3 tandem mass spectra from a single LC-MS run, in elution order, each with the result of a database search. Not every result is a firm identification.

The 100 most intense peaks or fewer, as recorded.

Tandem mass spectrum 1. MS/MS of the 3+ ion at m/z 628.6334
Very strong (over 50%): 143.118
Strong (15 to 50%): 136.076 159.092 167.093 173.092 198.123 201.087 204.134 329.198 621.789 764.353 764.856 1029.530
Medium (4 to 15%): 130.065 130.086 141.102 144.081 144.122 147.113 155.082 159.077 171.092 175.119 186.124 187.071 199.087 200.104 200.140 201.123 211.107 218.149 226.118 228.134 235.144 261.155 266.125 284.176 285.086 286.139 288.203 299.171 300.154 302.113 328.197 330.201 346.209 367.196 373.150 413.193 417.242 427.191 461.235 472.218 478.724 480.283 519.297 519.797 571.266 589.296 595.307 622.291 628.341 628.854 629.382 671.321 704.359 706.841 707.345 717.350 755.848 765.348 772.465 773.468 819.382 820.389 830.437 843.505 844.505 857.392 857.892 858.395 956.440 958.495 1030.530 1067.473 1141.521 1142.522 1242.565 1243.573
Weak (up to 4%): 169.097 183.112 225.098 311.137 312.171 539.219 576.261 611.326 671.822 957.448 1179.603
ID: [+57.0215]-LWDAVTGQHDKDDQAK
Confidence: fairly high
Neutral mass: 1882.878 Da
Assignments:
130.086 y1-17
143.118 a1
144.122 a1 isotope
147.113 y1
159.092 Imm-W
200.140 y2-18
201.123 y2-17
218.149 y2
286.139 int(DAV)
328.197 y3-18
329.198 a2
330.201 a2 isotope
346.209 y3
373.150 int(WDA)
461.235 y4
472.218 b3
478.724 y8^2+
571.266 y10^2+
576.261 y5
621.789 y11^2+
622.291 y11^2+ isotope
671.321 y12^2+
671.822 y12^2+ isotope
704.359 y6
706.841 y13^2+
707.345 y13^2+ isotope
755.848 y14-17^2+
764.353 y14^2+
764.856 y14^2+ isotope
819.382 y7
820.389 y7 isotope
857.392 y15^2+
857.892 y15^2+ isotope
858.395 y15^2+ 2nd isotope
956.440 y8
957.448 y8 isotope
1067.473 y9-17
1141.521 y10
1142.522 y10 isotope
1242.565 y11
1243.573 y11 isotope

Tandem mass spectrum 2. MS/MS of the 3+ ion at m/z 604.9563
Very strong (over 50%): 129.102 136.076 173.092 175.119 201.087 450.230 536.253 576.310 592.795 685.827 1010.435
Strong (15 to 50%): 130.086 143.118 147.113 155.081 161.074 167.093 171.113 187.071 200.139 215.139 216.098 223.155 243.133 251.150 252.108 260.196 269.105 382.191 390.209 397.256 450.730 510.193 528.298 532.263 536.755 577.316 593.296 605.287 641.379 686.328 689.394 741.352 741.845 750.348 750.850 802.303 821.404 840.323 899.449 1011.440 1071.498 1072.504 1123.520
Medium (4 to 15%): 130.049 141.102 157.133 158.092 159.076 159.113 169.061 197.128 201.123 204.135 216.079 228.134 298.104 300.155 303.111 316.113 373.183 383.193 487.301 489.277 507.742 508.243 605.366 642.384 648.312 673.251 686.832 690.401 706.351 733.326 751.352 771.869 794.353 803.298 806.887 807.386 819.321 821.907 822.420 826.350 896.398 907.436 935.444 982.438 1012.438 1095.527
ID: AEIEGEIGDSH[+57.0215]MGLAAR
Confidence: low
Competing matches: AEIEGEIGDSHM[+57.0215]GLAAR [very low]
Neutral mass: 1811.847 Da
Assignments, taking the likeliest candidate:
158.092 y1-17
173.092 a2
175.119 y1
201.087 b2
298.104 int(EGE-18)
300.155 int(IEG)
316.113 int(EGE)
450.230 y8^2+
450.730 y8^2+ isotope
487.301 y5
507.742 y9^2+
508.243 y9^2+ isotope
536.253 y10^2+
536.755 y10^2+ isotope
592.795 y11^2+
593.296 y11^2+ isotope
648.312 y12-18^2+
685.827 y13^2+
686.328 y13^2+ isotope
686.832 y13^2+ 2nd isotope
750.348 y14^2+
750.850 y14^2+ isotope
751.352 y14^2+ 2nd isotope
806.887 y15^2+
807.386 y15^2+ isotope
896.398 b9-18
899.449 y8
1071.498 y10
1072.504 y10 isotope

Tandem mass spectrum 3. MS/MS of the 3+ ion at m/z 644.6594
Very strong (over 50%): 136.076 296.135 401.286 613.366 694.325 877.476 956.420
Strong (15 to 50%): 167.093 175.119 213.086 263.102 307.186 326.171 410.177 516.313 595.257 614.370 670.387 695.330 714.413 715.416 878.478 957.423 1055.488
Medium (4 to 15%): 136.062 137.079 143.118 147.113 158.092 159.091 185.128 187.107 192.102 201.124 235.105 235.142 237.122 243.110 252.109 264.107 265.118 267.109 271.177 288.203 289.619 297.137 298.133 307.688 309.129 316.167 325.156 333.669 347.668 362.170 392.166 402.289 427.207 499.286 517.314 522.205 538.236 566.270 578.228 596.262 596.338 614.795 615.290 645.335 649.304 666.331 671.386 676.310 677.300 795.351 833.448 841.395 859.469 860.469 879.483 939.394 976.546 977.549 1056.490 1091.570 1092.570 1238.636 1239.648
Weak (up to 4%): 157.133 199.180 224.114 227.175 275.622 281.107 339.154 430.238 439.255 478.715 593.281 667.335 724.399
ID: [+57.0215]-THNQGVFDVYTPDILR
Confidence: low
Competing matches: TH[+57.0215]NQGVFDVYTPDILR [very low]
Neutral mass: 1930.956 Da
Assignments, taking the likeliest candidate:
136.076 Imm-Y
137.079 Imm-Y isotope
158.092 y1-17
175.119 y1
199.180 int(IL-28)
213.086 int(PD)
224.114 int(HN-28)
227.175 int(IL)
235.105 int(FD-28)
237.122 int(YT-28)
243.110 int(NQ)
252.109 int(HN)
263.102 int(FD)
264.107 int(FD) isotope
265.118 int(YT)
271.177 y2-17
288.203 y2
289.619 b5-17^2+
296.135 b2
297.137 b2 isotope
298.133 b5^2+
307.186 y5^2+
307.688 y5^2+ isotope
326.171 int(PDI)
339.154 b6-17^2+
347.668 b6^2+
362.170 int(VFD)
392.166 b3-18
401.286 y3
402.289 y3 isotope
410.177 b3
430.238 y7-18^2+
439.255 int(PDIL)
478.715 b8^2+
499.286 y4-17
516.313 y4
517.314 y4 isotope
538.236 b4
578.228 b5-17
595.257 b5
596.262 b5 isotope
596.338 y5-17
613.366 y5
614.370 y5 isotope
666.331 a6
667.335 a6 isotope
676.310 b6-18
677.300 b6-17
694.325 b6
695.330 b6 isotope
714.413 y6
715.416 y6 isotope
841.395 b7
859.469 y7-18
860.469 y7-18 isotope
877.476 y7
878.478 y7 isotope
879.483 y7 2nd isotope
939.394 b8-17
956.420 b8
957.423 b8 isotope
976.546 y8
977.549 y8 isotope
1055.488 b9
1056.490 b9 isotope
1091.570 y9
1092.570 y9 isotope
1238.636 y10
1239.648 y10 isotope

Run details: Taxonomy: Escherichia coli. Digestion enzyme: trypsin. Instrument: Q Exactive; fragmentation: HCD.